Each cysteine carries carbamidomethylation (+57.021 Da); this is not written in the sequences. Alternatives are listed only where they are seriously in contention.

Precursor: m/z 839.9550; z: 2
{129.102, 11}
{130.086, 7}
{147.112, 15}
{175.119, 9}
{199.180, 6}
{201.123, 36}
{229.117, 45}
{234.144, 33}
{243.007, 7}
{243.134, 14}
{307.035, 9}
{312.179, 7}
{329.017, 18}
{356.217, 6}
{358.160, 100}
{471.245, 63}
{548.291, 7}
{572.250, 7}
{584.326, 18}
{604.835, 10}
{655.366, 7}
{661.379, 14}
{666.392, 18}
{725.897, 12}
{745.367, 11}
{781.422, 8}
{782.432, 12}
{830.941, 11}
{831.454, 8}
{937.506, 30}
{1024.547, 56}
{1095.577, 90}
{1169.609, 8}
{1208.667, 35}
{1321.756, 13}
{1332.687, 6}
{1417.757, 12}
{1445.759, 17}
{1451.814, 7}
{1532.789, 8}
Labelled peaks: y1 147.112 | y2 234.144 | y5 666.392 | y6 781.422 | y8 937.506 | y9 1024.547 | y10 1095.577 | y10(2+) 548.291 | y11 1208.667 | y11(2+) 604.835 | y12 1321.756 | y12(2+) 661.379 | y13(2+) 725.897 | y14(2+) 782.432 | b2 229.117 | b3 358.160 | b4 471.245 | b5 584.326 | b6 655.366 | b11 1169.609 | b12 1332.687 | b13 1445.759 | b14 1532.789 | y1-18 129.102 | y1-17 130.086 | a2 201.123 | a13 1417.757 | precursor-18(2+) 830.941 | int. LE 243.134 | int. LEL 356.217
Putative peptide: DLELLASGVDRYISK [high, 99%]
Modifications: none
Elemental formula: C74H123N19O25
Precursor mass error: +1.0 ppm
Share of listed intensity explained: 89%
Bond coverage: 13 of 14
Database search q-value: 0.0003
Protein match: Complement C3 (C3, P01027)
Organism: Mus musculus

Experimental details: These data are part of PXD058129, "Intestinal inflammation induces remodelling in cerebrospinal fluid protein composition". The biological material was derived from Mus musculus. enzyme=trypsin. Acquisition was done on Q Exactive.